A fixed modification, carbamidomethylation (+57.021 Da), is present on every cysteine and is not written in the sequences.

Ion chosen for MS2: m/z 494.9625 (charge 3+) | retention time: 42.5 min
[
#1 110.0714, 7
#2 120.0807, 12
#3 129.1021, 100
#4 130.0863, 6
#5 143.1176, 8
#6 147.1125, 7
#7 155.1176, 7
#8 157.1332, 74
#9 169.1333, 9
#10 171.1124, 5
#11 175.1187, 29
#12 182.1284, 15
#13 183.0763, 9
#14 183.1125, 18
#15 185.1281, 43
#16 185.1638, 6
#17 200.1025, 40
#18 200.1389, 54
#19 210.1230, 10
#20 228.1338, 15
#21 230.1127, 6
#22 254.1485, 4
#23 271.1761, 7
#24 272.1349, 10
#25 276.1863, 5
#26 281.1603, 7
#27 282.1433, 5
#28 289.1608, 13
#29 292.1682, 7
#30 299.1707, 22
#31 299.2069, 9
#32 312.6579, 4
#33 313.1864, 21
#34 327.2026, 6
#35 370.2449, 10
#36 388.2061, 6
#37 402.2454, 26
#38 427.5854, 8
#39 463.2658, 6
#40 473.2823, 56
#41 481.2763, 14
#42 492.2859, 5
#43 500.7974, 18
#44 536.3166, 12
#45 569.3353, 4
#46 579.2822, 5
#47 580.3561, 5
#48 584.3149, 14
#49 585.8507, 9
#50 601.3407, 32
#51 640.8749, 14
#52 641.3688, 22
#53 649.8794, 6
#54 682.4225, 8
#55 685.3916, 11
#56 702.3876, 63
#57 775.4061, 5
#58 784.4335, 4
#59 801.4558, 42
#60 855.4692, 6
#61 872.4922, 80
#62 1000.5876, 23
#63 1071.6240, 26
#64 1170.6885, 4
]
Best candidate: LAQVAKAVTQALNR, probability 99%
Modifications: none
Molecular formula: C64H115N21O19
Calculated mass: 1481.8678 Da
Precursor error: -1.4 ppm
Share of listed intensity explained: 74%
Bonds covered: 13 of 13
Protein match: Talin-1 (TLN1, Q9Y490)
Protein's organism: Homo sapiens
Annotated peaks:
143.12  internal VA-CO
157.13  a(2)
171.11  internal VA
175.12  y(1)
185.13  b(2)
200.10  internal AQ
200.14  internal AK
228.13  internal QV
230.11  internal TQ
271.18  internal AKA
272.13  y(2)-NH3
289.16  y(2)
299.17  internal AQV
299.21  internal VAK
313.19  b(3)
370.24  internal VAKA
402.25  y(3)
473.28  y(4)
492.29  y(9)-NH3^2
500.80  y(9)^2
536.32  y(10)^2
584.31  y(5)-NH3
585.85  y(11)^2
601.34  y(5)
640.87  y(12)-H2O^2
641.37  y(12)-NH3^2
649.88  y(12)^2
682.42  b(7)
685.39  y(13)^2
702.39  y(6)
784.43  y(7)-NH3
801.46  y(7)
855.47  y(8)-NH3
872.49  y(8)
1000.59  y(9)
1071.62  y(10)
1170.69  y(11)

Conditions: Species of origin: Homo sapiens. Sample conditions: clinical group: rheumatoid arthritis; material: CD14+ monocytes; method: LC-MS/MS Q Exactive. Proteolytic enzyme: trypsin. Fragmentation technique: HCD.